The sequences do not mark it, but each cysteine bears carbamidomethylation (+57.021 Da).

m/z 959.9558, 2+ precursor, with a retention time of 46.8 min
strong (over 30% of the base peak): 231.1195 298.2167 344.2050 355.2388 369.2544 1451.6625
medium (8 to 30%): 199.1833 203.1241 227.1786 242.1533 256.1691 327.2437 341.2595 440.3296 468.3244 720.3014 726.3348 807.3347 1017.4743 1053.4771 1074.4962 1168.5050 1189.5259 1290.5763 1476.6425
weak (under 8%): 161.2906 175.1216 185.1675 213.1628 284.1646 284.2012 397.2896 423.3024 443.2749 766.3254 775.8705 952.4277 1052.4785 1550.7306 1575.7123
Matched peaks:
* 175.1216 = y1
* 720.3014 = y6
* 807.3347 = y7
* 1017.4743 = y9
* 1074.4962 = y10
* 1189.5259 = y11
* 1290.5763 = y12
* 1476.6425 = y14
* 1575.7123 = y15
* 231.1195 = b2
* 344.2050 = b3
* 443.2749 = b4
* 203.1241 = a2
First choice: MVIVGETDGPISPCGACR (confidence 0.99)
Mods: only the fixed ones
Elemental formula: C78H131N23O27S3
Error: +11.6 ppm
Bonds covered: 10 of 17
Source protein: Cytidine deaminase (cdd, A0A1D2LUU6)
Protein's organism: Brochothrix thermosphacta
Order not shown by the fragments: M1-V2, G5-E6, P10-I11, P13-C17
Further peaks fit a co-eluting peptide: LIAAVPSVDTSVCSQESR [z=2] - b2 227.1786, b3 298.2167, b4 369.2544, b5 468.3244, y6 766.3254, y8 952.4277, y9 1053.4771, y10 1168.5050, y13 1451.6625, y14 1550.7306

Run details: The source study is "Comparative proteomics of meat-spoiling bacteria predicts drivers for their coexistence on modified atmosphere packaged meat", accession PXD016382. Sample details: material: bacterial cells; medium: meat simulation medium; time: exponential growth phase. Digest: trypsin. Fragmentation: HCD; instrument: Q Exactive HF-X.